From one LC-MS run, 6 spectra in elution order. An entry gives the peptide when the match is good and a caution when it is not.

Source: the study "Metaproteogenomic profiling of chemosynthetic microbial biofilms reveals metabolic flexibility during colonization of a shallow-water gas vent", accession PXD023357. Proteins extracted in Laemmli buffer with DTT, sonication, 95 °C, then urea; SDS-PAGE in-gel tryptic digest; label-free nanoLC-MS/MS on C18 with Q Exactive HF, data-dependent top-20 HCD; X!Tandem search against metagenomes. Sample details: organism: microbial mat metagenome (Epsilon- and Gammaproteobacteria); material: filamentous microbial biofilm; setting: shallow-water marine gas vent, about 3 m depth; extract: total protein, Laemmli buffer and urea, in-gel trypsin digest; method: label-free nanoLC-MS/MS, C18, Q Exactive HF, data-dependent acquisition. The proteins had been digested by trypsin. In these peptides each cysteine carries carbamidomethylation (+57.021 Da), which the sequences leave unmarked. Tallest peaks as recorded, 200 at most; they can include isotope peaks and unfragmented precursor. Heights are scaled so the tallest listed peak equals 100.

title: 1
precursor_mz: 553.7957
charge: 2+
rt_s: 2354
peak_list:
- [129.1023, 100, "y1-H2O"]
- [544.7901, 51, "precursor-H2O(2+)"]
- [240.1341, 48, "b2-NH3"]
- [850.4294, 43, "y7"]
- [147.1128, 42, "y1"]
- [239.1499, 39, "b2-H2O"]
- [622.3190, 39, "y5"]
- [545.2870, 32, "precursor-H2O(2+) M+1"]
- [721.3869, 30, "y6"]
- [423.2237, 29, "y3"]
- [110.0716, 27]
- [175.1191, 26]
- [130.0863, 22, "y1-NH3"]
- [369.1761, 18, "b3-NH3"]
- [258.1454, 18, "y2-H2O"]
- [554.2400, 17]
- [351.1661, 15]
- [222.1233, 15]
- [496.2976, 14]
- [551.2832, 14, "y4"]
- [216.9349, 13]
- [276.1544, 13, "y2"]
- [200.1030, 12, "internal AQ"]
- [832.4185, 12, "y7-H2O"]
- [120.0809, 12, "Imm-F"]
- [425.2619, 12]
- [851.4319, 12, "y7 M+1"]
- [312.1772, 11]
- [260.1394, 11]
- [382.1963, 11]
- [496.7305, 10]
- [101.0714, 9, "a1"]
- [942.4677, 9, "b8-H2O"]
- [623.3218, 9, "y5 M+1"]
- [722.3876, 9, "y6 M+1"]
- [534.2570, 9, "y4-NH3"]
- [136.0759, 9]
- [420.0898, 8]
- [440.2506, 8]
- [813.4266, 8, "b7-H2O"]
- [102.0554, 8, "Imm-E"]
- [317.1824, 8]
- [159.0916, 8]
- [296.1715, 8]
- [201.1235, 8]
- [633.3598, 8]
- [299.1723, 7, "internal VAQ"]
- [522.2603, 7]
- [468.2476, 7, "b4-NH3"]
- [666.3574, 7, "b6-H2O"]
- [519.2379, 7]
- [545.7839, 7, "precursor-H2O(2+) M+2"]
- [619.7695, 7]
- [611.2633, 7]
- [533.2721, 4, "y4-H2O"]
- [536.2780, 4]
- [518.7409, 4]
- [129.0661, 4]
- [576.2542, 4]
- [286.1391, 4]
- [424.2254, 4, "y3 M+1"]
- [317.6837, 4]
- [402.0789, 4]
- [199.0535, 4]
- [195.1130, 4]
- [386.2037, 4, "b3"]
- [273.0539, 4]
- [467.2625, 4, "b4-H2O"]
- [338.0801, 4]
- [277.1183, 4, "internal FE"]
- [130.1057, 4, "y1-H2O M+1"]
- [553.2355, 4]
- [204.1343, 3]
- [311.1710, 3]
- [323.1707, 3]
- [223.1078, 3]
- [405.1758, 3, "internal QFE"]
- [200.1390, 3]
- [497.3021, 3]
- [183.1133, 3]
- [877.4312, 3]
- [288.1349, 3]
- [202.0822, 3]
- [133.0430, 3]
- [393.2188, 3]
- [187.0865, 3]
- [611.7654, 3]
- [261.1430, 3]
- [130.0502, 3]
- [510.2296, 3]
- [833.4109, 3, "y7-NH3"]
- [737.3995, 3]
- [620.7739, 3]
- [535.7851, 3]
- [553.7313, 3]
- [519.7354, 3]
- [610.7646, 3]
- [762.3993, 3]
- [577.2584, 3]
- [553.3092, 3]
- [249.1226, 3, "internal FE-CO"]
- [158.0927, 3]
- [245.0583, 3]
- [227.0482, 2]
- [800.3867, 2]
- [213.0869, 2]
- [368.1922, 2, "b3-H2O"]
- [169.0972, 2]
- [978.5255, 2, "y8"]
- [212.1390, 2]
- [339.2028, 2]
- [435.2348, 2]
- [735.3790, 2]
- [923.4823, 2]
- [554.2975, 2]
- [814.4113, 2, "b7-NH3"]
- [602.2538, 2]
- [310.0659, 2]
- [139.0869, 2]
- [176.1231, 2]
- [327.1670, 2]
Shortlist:
* QKEVAQFEK (high)
Modifications: none
Chemical formula: C49H79N13O16
Calculated mass: 1105.5768 Da
Intensity explained: 62%

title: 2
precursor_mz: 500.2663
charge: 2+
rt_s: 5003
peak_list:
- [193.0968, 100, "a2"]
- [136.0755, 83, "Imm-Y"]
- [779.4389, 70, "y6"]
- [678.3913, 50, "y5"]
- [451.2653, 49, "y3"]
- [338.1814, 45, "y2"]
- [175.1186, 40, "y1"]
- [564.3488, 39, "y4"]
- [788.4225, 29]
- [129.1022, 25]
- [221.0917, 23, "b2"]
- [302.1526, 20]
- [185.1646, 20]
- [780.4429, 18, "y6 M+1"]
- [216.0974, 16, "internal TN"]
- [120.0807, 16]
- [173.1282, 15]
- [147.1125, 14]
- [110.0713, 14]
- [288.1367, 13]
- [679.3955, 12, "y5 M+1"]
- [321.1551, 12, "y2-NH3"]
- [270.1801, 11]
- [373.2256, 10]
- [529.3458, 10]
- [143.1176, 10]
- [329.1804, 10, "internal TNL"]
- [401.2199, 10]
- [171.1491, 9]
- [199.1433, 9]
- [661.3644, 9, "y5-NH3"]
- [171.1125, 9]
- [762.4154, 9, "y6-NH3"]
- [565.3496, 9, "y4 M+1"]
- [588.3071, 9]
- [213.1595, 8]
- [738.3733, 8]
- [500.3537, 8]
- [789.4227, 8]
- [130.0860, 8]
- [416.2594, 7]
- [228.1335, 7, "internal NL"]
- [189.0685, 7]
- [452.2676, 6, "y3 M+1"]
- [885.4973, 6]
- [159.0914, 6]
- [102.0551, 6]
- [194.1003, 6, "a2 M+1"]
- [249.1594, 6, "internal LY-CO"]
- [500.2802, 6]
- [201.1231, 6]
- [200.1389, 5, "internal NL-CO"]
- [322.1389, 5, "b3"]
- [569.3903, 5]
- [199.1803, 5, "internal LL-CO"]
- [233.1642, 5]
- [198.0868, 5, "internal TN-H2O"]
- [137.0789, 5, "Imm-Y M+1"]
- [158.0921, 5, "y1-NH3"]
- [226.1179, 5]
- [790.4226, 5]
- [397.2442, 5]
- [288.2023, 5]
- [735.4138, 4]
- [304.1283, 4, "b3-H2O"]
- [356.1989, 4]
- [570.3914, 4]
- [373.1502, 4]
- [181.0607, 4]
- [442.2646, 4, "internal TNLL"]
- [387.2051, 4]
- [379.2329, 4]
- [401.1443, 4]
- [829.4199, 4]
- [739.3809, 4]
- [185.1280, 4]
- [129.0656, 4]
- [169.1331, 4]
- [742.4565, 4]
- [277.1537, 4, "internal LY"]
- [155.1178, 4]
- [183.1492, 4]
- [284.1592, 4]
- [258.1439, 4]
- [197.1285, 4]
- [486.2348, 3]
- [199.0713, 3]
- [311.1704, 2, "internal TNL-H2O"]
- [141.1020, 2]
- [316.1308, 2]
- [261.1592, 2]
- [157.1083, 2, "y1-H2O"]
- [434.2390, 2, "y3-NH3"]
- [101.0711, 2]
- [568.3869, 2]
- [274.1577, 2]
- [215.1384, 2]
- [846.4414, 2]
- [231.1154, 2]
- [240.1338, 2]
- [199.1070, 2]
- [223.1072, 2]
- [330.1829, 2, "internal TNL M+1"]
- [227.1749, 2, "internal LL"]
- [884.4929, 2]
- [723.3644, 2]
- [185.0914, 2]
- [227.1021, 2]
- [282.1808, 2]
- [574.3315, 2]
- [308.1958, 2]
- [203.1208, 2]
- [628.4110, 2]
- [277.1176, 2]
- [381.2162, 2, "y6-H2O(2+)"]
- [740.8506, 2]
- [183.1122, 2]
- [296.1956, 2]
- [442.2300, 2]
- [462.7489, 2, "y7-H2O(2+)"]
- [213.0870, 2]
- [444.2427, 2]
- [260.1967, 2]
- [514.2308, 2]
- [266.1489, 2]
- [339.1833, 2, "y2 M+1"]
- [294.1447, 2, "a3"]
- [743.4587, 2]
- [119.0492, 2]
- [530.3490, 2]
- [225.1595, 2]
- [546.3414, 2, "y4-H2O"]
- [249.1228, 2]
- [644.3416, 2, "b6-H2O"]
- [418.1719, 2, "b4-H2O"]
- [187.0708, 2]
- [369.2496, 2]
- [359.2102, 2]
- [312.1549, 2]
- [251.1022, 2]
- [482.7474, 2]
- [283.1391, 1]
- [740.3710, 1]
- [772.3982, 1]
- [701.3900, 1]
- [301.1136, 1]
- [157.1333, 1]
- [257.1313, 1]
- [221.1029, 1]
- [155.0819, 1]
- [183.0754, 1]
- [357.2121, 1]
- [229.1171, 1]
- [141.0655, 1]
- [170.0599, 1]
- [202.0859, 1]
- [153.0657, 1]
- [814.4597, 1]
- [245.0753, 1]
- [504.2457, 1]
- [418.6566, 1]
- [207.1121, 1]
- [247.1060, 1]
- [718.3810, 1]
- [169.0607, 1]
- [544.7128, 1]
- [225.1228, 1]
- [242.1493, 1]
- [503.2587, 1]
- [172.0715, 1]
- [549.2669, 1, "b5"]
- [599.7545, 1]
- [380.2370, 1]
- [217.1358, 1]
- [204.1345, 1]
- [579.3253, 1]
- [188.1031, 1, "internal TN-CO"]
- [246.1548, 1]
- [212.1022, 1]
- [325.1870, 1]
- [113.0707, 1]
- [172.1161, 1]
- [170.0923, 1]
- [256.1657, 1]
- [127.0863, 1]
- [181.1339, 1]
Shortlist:
* GYTNLLYR (fairly high)
Modifications: none
Chemical formula: C46H70N12O13
Calculated mass: 998.5185 Da
Intensity explained: 54%

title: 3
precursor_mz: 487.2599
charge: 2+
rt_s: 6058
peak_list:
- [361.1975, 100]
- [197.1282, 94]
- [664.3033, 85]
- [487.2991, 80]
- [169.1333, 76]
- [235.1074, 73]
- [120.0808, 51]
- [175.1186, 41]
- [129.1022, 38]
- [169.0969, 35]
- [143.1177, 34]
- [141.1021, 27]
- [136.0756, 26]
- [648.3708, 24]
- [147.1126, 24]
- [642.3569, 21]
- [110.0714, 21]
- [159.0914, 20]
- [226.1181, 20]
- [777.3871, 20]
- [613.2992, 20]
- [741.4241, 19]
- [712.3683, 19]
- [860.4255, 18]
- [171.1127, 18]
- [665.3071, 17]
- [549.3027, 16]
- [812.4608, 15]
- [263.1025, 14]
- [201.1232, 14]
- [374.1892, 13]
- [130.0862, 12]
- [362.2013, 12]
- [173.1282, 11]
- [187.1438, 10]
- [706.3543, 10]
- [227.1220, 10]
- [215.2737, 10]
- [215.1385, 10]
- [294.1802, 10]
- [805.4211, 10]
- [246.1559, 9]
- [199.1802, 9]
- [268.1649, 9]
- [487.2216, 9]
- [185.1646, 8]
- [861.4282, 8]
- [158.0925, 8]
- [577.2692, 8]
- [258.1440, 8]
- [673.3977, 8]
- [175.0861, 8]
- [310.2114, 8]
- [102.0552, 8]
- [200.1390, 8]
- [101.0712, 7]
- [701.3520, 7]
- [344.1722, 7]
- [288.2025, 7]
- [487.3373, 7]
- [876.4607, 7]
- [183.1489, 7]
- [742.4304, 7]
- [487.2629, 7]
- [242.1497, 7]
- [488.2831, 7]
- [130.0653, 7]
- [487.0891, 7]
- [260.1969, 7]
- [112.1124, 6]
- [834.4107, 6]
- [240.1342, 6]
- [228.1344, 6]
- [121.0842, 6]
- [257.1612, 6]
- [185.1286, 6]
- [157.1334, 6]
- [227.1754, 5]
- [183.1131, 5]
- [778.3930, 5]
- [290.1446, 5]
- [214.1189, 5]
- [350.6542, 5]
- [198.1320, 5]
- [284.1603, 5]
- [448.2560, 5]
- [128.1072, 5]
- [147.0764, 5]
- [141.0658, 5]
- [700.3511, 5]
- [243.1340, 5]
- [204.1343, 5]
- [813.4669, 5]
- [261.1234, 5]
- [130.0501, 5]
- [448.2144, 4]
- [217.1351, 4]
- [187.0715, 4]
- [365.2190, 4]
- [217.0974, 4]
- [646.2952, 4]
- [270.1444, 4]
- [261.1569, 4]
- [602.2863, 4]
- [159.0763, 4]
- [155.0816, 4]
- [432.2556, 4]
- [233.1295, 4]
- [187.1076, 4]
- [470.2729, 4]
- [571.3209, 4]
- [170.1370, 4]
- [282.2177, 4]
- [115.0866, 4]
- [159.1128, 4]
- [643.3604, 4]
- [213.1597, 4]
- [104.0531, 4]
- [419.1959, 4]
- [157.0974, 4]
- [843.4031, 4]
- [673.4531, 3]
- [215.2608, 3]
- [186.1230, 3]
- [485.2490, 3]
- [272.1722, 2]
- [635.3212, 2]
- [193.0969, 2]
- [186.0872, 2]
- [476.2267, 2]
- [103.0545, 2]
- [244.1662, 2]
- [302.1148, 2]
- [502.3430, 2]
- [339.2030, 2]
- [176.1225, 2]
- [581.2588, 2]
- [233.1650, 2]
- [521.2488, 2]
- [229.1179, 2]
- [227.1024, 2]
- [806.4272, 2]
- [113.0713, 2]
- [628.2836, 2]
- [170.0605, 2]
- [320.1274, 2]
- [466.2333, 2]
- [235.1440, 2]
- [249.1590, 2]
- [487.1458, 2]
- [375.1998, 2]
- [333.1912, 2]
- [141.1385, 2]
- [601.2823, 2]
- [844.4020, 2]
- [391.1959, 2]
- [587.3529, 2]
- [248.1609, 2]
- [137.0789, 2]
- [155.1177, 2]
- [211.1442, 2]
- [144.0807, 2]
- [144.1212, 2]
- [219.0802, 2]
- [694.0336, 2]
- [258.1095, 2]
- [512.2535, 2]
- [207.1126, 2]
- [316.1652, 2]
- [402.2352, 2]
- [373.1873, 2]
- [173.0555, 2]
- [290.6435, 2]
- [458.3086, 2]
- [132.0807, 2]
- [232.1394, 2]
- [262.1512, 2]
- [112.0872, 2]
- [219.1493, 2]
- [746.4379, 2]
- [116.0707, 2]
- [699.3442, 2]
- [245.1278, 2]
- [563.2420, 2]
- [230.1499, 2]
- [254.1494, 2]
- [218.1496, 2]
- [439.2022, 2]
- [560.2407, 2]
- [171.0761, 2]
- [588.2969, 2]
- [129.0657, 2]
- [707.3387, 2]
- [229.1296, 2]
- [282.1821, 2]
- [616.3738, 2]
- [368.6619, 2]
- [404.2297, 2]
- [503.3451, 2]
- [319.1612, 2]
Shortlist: unknown

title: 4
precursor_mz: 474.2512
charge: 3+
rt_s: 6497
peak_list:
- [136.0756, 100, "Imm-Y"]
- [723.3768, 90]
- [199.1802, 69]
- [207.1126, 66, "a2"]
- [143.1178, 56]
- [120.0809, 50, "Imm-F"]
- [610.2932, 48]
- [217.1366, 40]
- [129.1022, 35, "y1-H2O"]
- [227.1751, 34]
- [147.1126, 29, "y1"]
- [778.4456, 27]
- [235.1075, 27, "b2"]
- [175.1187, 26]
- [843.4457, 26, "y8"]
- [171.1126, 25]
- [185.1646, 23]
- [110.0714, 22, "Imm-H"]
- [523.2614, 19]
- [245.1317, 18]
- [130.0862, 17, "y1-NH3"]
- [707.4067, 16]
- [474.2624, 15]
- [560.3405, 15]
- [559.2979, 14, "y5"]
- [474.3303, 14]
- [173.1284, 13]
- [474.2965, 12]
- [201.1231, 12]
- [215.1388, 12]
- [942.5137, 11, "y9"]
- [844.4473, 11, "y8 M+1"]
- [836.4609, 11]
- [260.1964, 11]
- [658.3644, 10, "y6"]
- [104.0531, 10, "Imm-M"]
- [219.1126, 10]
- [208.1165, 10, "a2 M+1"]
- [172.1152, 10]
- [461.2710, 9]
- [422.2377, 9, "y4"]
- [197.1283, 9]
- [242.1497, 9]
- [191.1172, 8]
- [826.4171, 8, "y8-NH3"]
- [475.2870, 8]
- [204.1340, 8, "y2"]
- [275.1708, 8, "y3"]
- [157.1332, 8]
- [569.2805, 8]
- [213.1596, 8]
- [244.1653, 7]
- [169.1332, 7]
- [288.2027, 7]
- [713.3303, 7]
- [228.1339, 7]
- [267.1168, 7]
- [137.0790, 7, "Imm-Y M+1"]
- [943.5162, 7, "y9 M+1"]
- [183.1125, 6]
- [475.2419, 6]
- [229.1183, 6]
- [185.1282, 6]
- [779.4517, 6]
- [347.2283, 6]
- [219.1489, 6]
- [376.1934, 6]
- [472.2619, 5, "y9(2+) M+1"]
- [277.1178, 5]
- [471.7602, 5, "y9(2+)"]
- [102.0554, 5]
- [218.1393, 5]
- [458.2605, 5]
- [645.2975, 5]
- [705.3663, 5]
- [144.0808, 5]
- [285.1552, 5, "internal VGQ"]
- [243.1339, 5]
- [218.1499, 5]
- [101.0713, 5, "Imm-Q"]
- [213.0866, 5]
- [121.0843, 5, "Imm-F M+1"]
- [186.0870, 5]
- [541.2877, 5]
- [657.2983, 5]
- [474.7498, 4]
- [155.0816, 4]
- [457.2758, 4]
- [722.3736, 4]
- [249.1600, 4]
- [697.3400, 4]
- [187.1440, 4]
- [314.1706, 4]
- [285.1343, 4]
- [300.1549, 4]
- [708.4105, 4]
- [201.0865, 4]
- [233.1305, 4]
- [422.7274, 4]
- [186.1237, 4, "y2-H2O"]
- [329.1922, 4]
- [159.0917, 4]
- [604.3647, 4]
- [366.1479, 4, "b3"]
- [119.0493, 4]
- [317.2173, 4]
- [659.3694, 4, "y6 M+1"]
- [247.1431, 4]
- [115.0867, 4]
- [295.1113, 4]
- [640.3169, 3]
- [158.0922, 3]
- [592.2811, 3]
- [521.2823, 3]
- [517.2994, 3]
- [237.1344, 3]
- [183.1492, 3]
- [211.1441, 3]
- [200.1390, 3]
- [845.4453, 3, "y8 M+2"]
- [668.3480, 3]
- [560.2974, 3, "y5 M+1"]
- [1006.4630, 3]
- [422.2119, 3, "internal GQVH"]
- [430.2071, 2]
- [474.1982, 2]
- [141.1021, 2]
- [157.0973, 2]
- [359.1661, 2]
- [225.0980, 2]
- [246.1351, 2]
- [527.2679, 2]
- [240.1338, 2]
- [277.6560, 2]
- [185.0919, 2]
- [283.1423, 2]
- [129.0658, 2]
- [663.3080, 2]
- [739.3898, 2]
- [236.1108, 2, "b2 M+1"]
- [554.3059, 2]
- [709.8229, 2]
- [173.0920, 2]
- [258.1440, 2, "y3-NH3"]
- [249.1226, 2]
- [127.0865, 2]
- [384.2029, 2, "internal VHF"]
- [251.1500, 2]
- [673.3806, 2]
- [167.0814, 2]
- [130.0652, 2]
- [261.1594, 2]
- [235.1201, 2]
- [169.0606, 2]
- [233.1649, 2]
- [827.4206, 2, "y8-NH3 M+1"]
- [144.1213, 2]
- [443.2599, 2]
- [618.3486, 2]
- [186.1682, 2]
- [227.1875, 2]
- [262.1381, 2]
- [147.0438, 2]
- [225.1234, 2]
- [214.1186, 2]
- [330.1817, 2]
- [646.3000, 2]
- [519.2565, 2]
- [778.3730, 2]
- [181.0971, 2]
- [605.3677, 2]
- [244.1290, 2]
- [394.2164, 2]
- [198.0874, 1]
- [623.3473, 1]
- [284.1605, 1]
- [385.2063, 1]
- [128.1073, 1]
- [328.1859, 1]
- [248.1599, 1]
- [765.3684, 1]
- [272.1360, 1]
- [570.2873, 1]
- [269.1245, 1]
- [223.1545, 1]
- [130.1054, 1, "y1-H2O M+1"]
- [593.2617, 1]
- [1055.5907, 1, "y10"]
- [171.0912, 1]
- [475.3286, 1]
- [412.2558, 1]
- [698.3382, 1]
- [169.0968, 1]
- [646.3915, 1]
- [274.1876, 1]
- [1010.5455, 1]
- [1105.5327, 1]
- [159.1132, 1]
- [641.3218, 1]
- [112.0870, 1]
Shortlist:
* AYMLVGQVHFAGK (high)
Modifications: none
Chemical formula: C66H101N17O16S
Calculated mass: 1419.7333 Da
Intensity explained: 33%

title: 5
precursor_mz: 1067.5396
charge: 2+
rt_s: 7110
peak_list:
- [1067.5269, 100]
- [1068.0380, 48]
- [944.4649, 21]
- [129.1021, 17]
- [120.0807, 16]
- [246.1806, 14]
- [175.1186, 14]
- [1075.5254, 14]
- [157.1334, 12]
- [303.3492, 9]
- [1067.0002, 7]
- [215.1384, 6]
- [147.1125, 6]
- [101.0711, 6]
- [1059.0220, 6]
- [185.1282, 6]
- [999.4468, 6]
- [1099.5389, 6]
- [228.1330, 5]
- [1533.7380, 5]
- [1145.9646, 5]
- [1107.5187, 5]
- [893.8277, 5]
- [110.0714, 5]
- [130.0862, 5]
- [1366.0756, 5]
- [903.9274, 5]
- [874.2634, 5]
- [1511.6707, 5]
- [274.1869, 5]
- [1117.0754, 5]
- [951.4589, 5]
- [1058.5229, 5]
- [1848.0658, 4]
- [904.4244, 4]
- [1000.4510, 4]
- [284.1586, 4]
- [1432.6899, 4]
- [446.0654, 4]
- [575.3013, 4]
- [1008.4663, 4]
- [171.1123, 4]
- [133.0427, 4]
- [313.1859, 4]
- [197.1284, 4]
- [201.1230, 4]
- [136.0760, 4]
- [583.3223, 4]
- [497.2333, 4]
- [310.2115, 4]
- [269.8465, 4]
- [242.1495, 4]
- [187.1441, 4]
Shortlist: no peptide assigned

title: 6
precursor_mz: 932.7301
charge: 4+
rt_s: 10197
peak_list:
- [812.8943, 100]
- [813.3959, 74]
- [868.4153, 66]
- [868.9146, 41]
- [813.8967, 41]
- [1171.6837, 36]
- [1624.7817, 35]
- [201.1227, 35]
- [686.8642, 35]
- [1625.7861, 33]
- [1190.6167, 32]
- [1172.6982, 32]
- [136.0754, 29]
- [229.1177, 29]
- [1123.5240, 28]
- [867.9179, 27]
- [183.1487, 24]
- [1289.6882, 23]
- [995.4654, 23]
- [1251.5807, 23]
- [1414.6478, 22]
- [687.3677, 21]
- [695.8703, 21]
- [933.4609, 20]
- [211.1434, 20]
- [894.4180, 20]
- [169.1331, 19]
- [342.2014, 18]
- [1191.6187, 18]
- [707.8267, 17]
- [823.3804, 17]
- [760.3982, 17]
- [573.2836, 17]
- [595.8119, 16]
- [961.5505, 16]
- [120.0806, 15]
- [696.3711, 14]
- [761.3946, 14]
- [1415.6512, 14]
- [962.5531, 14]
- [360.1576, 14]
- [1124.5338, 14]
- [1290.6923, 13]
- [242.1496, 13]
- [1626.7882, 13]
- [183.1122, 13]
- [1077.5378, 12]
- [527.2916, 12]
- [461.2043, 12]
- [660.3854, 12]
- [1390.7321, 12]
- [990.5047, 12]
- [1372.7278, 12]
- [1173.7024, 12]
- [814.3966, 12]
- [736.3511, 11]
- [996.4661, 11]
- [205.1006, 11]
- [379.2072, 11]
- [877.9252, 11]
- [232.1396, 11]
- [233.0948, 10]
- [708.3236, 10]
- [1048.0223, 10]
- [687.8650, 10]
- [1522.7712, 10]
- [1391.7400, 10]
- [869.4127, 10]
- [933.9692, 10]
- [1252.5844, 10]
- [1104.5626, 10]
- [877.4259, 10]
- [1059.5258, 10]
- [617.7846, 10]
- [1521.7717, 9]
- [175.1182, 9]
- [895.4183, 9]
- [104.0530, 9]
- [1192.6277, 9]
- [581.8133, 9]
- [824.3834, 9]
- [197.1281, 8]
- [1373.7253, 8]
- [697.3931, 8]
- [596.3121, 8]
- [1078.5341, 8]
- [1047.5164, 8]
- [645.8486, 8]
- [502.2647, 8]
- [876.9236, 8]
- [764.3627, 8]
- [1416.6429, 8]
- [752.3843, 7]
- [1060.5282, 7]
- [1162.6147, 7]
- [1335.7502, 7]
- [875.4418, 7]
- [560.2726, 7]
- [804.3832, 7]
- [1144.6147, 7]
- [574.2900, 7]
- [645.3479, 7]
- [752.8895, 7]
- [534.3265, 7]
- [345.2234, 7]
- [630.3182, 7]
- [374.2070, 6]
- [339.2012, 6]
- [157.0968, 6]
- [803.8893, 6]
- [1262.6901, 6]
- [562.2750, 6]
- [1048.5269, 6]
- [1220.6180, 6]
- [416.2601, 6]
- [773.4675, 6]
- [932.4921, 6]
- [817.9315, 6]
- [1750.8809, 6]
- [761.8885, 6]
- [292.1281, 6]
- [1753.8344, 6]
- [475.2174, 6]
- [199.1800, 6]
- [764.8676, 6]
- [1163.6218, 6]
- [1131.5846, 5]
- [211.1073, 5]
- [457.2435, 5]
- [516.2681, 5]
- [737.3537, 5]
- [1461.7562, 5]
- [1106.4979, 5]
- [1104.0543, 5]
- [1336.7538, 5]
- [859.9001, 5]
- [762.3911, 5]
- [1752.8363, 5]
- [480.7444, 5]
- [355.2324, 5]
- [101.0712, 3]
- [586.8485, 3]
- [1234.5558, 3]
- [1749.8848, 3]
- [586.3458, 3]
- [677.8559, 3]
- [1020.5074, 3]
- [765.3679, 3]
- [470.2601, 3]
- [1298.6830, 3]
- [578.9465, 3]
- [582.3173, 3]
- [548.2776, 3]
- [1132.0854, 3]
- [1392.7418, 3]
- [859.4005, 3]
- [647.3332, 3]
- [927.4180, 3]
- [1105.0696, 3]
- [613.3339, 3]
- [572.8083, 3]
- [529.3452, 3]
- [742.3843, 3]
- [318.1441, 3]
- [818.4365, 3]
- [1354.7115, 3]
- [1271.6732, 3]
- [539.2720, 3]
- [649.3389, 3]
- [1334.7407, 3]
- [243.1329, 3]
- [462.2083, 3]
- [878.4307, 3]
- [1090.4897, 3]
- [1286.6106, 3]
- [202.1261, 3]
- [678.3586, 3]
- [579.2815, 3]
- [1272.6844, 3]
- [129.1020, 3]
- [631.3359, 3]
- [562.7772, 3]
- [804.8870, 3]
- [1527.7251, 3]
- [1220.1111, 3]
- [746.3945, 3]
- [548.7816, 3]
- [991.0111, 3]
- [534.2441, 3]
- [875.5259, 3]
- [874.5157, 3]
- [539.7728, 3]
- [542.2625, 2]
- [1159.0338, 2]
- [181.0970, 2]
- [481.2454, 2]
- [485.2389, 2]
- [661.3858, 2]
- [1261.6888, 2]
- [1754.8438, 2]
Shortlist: none found